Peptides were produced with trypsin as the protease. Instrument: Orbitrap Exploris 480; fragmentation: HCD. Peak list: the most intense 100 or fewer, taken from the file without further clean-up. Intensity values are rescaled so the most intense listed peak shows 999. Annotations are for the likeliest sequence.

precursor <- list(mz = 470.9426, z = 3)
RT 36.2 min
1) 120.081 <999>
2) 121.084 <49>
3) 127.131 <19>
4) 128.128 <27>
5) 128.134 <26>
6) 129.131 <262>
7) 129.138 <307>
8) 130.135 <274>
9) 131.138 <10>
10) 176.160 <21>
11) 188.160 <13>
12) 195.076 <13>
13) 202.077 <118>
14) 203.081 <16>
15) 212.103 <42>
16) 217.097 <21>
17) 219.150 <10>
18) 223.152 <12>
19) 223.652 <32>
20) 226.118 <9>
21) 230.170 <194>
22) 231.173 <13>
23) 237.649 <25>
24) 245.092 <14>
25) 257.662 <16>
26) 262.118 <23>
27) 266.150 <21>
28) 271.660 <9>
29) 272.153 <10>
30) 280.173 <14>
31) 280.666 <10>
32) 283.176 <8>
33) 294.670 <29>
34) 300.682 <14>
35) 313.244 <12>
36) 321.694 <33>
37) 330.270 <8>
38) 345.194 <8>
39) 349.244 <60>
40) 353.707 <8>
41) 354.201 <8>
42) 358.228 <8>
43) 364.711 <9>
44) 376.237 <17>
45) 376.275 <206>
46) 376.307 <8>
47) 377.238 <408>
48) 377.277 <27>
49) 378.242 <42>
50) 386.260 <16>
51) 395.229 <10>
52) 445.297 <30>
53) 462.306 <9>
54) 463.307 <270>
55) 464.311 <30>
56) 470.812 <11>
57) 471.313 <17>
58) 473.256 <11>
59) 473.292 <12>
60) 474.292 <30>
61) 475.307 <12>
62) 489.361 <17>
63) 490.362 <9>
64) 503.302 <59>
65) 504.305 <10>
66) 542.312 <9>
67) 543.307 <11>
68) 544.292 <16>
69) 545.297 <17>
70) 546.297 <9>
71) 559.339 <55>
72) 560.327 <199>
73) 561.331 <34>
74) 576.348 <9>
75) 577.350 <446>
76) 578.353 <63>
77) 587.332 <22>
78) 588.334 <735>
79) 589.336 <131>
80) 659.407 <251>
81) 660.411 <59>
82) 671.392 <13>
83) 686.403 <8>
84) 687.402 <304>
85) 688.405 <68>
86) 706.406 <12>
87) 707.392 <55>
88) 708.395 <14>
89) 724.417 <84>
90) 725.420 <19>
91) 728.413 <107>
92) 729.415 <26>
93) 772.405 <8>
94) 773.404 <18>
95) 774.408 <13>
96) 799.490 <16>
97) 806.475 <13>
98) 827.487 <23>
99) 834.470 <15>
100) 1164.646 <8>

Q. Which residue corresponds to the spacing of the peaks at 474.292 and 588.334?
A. The match is asparagine (N): gap 114.042, residue mass 114.043.

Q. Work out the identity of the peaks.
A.
376.275 → y1
463.307 → y2
577.350 → y3
724.417 → y4
377.238 → b1
474.292 → b2
588.334 → b3
687.402 → b4
834.470 → b5
445.297 → y2-18
223.152 → y2-18^2
559.339 → y3-18
560.327 → y3-17
280.173 → y3-18^2
280.666 → y3-17^2
706.406 → y4-18
707.392 → y4-17
353.707 → y4-18^2
354.201 → y4-17^2
349.244 → a1
659.407 → a4
806.475 → a5
212.103 → int. PN
262.118 → int. FN
120.081 → Imm-F
230.170 → intact tag
127.131 → reporter ion
128.128 → reporter ion
128.134 → reporter ion
129.131 → reporter ion
129.138 → reporter ion
130.135 → reporter ion
131.138 → reporter ion
121.084 → Imm-F+i
231.173 → intact tag+i
377.277 → y1+i
378.242 → b1+i
464.311 → y2+i
561.331 → y3-17+i
578.353 → y3+i
589.336 → b3+i
660.411 → a4+i
688.405 → b4+i
708.395 → y4-17+i
725.420 → y4+i

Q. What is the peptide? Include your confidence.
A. {"[+229.1629]-FPNVFNSK[+229.1629]": 0.99}

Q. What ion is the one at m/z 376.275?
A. The m/z 376.275 peak is y1, meaning the last residue (K), charge 1+.

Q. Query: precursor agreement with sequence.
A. Taking 470.9430 as the calculated m/z, the error equals -0.9 ppm.